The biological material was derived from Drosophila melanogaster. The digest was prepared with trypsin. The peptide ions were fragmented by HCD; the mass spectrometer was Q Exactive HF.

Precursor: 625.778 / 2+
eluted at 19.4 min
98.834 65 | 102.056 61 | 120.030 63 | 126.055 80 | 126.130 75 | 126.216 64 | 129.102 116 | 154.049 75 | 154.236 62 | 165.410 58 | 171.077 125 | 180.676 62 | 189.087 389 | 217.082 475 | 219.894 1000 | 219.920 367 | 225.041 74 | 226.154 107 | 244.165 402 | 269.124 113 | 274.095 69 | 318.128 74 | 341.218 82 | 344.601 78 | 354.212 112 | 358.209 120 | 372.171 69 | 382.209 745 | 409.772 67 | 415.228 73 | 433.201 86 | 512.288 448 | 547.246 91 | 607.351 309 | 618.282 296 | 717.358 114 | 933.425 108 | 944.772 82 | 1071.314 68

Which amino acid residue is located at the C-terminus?
Lysine (K).

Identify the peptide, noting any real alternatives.
SETSEVANGNDK 99%

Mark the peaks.
433.201 y4+, 547.246 y5+, 618.282 y6+, 717.358 y7+, 933.425 y9+, 217.082 b2+, 318.128 b3+, 129.102 y1-H2O+, 189.087 a2+, 102.056 immonium E